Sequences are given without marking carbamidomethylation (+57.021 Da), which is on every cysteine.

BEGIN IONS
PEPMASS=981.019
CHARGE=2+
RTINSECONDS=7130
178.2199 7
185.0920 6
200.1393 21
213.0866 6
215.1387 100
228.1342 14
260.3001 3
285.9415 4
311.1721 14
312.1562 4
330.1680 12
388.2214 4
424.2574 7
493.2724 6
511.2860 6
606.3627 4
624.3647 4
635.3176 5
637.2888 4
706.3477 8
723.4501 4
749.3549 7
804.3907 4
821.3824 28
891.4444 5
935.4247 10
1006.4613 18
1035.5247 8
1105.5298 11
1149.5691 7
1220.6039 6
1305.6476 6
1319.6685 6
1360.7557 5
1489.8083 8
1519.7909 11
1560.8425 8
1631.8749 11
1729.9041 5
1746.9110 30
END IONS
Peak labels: 215.1387 y2 | 330.1680 y3 | 1035.5247 y10 | 1149.5691 y11 | 1220.6039 y12 | 1319.6685 y13 | 1519.7909 y15 | 228.1342 b2 | 1360.7557 b13 | 1489.8083 b14 | 1560.8425 b15 | 1631.8749 b16 | 1746.9110 b17 | 311.1721 b3-H2O | 312.1562 b3-NH3 | 424.2574 b4-H2O | 511.2860 b5-H2O | 624.3647 b6-H2O | 723.4501 b7-H2O | 1729.9041 b17-NH3 | 200.1393 a2 | 185.0920 int PS | 213.0866 int DP | 635.3176 int PSHLEA
Possible sequences:
1. NITLSLVANPSHLEAADPV, probability 99%
PTMs: none | Molecular formula: C86H141N23O29 | Calculated mass: 1960.0266 Da | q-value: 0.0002 | Organism: Homo sapiens | Precursor neutral mass: 1960.023 Da | Termini: one end was not made by the enzyme

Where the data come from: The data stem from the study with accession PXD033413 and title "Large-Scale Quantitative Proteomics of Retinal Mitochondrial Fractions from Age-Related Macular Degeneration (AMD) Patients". The sample was obtained from Homo sapiens. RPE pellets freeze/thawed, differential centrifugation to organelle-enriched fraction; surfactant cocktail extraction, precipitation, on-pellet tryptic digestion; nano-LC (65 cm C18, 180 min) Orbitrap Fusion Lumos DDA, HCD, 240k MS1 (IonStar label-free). Sample details: material: retinal pigment epithelium, organelle-enriched fraction; clinical group: no AMD (Minnesota Grading System stage 1). enzyme=trypsin. The instrument in this experiment was Orbitrap Fusion Lumos.